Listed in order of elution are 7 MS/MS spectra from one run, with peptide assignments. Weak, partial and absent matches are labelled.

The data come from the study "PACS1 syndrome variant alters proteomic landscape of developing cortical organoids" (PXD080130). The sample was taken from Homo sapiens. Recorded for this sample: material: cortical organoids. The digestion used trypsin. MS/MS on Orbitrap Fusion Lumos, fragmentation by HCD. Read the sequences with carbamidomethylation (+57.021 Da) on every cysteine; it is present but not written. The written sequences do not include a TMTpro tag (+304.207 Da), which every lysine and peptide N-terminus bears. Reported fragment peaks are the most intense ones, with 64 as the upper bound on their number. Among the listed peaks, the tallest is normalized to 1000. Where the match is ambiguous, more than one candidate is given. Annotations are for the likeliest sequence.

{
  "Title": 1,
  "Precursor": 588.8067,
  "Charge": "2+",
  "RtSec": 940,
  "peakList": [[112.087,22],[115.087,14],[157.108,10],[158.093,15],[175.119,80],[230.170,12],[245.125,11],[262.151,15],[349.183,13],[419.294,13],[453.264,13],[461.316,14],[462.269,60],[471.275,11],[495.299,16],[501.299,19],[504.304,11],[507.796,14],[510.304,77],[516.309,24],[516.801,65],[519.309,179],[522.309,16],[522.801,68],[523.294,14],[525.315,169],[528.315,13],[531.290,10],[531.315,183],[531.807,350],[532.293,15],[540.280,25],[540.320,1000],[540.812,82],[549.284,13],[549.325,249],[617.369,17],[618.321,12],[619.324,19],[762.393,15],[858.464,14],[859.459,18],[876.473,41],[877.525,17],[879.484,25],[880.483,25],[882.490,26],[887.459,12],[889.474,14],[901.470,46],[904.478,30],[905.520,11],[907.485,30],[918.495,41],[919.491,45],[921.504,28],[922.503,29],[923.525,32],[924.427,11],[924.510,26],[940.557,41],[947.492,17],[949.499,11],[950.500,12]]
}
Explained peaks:
y1: 175.119
y2: 262.151
y3: 349.183
y4: 462.269
b1: 461.316
y1-H2O: 157.108
y1-NH3: 158.093
y2-NH3: 245.125
y5-H3PO4: 531.290
y6-H3PO4: 618.321
b3-H3PO4: 617.369
imm R-NH3: 112.087
Assignment: RSS(ph)LSSR
Confidence: 75%
Lower-ranked matches: RS(ph)SLSSR (15%)
The doubt is over which residue is modified.

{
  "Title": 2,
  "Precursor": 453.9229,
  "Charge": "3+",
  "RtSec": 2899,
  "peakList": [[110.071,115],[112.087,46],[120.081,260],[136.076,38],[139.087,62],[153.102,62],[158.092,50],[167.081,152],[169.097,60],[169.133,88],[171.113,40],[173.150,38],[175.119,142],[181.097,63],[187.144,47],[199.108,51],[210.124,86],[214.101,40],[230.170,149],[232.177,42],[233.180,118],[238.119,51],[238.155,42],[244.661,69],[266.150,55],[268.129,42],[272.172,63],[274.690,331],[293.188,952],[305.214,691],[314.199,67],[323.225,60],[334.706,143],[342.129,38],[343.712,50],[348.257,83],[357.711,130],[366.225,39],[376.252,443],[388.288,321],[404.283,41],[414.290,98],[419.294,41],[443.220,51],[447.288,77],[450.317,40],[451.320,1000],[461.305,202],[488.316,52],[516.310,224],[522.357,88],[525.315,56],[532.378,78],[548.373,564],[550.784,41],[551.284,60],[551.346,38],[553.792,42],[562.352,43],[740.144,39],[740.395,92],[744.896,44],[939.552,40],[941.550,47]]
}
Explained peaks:
y1: 451.320
y2: 548.373
y2 2+: 274.690
b1: 376.252
b2: 447.288
b3-H3PO4: 516.310
a1: 348.257
a2: 419.294
whole tag: 305.214
Assignment: AAS(ph)PTPK
Confidence: 90%

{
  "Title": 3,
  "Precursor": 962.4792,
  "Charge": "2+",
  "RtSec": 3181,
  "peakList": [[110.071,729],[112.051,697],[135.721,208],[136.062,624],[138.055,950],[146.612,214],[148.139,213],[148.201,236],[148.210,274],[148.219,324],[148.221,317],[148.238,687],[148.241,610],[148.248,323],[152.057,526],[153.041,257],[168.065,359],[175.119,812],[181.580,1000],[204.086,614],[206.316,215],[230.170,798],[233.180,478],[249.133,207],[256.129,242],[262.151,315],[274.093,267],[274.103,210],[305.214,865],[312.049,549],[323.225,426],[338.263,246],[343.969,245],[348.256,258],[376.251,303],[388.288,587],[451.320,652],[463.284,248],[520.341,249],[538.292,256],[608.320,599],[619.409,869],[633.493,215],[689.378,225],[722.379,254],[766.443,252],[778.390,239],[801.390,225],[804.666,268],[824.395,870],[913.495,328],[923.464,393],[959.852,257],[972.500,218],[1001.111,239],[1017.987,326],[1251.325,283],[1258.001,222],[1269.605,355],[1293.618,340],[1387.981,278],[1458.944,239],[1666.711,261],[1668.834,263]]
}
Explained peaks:
y1: 451.320
y3: 619.409
b3: 608.320
b5: 824.395
b6: 923.464
prec-H3PO4 2+: 913.495
whole tag: 305.214
Assignment: STDSEVSQS(ph)PAK
Confidence: 85%
Lower-ranked matches: STDSEVS(ph)QSPAK (5%)
The doubt is over which residue is modified.

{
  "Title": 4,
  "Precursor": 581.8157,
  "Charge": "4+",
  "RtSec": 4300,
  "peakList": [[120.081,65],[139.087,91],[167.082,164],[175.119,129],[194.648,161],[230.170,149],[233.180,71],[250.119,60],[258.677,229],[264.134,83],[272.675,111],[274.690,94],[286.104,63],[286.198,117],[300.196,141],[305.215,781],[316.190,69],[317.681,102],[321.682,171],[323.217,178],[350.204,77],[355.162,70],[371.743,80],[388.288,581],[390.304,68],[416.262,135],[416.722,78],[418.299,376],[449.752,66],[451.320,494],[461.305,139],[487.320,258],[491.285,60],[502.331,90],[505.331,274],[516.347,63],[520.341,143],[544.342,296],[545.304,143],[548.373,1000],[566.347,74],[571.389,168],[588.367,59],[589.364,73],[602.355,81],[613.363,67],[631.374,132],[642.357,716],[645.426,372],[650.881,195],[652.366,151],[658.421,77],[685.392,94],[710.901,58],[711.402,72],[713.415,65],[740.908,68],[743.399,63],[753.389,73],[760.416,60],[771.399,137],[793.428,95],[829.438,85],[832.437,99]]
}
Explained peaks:
y1: 451.320
y2: 548.373
y2 2+: 274.690
y3: 645.426
y3 2+: 323.217
y4 2+: 371.743
b1: 418.299
b2: 505.331
b3: 652.366
b2-H2O: 487.320
b3-CH4SO: 588.367
b5-CH4SO: 832.437
a1: 390.304
whole tag: 305.215
Assignment: LSM(ox)EDSKS(ph)PPPK
Confidence: 80%
Lower-ranked matches: LSM(ox)EDS(ph)KSPPPK (20%)
The doubt is over which residue is modified.

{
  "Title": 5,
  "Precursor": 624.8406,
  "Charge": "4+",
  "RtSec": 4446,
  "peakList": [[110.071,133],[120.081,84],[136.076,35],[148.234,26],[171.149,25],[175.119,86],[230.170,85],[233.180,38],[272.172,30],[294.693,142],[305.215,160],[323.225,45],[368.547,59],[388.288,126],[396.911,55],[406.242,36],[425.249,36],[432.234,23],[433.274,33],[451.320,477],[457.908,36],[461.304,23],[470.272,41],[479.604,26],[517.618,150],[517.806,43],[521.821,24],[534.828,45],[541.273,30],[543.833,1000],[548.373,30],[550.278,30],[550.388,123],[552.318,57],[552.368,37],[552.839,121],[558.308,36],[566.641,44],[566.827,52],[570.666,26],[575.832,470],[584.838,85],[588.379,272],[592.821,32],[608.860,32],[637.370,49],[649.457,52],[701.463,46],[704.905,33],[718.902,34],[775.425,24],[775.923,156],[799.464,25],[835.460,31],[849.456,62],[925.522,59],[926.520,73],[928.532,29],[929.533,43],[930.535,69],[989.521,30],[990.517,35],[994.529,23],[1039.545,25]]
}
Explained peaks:
y1: 451.320
y2: 588.379
y2 2+: 294.693
y3: 701.463
b3 2+: 517.806
b6 3+: 457.908
b8 3+: 550.278
b4-H3PO4 2+: 552.318
b5-H3PO4 2+: 608.860
b6-H3PO4 2+: 637.370
b7-H3PO4 2+: 718.902
b8-H3PO4 2+: 775.923
b9-H3PO4 2+: 849.456
imm H: 110.071
imm F: 120.081
imm Y: 136.076
whole tag: 305.215
Assignment: KCHS(ph)LGYNFIHK
Confidence: 99%

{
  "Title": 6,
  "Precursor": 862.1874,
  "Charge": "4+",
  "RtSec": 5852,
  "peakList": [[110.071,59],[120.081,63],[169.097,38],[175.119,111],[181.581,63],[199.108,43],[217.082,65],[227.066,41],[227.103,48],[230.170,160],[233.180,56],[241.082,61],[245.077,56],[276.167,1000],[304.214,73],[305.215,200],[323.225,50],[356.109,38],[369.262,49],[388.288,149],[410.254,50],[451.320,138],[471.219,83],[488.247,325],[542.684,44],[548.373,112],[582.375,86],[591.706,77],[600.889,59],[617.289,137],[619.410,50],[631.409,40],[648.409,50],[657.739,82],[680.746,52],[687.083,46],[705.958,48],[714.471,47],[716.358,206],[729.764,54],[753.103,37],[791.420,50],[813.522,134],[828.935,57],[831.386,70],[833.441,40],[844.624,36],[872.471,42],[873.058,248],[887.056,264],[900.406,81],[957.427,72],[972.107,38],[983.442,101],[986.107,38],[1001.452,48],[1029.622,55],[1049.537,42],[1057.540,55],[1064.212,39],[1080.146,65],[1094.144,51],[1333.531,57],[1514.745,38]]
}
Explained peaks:
y1: 175.119
y2: 276.167
y4: 488.247
y5: 617.289
y6: 716.358
y7: 831.386
b1 2+: 369.262
b8 2+: 714.471
b10 2+: 813.522
b10 3+: 542.684
b11 2+: 887.056
b11 3+: 591.706
b13 2+: 986.107
b13 3+: 657.739
b14 2+: 1029.622
b15 2+: 1094.144
b15 3+: 729.764
y4-NH3: 471.219
y8-H3PO4: 900.406
y9-H3PO4: 1001.452
b6-NH3 2+: 600.889
b8-NH3 2+: 705.958
internal-PT: 199.108
internal-SE: 217.082
internal-EP: 227.103
imm F: 120.081
whole tag: 305.215
Assignment: KLGPGRPLPTFPTSECTS(ph)DVEPDTR
Confidence: 95%

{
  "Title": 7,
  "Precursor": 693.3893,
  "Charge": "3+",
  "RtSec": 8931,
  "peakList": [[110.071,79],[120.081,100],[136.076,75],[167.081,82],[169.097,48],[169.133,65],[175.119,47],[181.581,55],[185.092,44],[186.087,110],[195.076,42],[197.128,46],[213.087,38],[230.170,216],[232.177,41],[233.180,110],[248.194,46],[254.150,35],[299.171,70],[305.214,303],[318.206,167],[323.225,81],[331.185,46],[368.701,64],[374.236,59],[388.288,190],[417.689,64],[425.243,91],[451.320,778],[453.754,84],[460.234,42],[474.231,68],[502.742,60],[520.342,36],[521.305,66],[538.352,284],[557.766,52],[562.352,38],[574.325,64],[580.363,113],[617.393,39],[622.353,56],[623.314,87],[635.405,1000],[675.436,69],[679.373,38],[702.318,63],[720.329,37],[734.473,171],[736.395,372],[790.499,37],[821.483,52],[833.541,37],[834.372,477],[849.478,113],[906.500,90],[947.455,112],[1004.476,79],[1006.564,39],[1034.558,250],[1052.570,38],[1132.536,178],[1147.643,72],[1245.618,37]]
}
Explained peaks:
y1: 451.320
y2: 538.352
y3: 635.405
y3 2+: 318.206
y4: 734.473
y5: 833.541
b3: 720.329
b5: 834.372
b6: 947.455
b7: 1004.476
b8: 1132.536
b9: 1245.618
y2-H2O: 520.342
y3-H2O: 617.393
b2-H3PO4: 521.305
b3-H3PO4: 622.353
b3-H2O: 702.318
b4-H3PO4: 679.373
b5-H3PO4: 736.395
b6-H3PO4: 849.478
b7-H3PO4: 906.500
b8-H3PO4: 1034.558
b9-H3PO4: 1147.643
internal-PS-H2O: 167.081
internal-VP-CO: 169.133
internal-PS: 185.092
internal-GQ: 186.087
internal-VP: 197.128
internal-LGQ: 299.171
imm F: 120.081
whole tag: 305.214
Assignment: S(ph)FTGGLGQLVVPSK
Confidence: 98%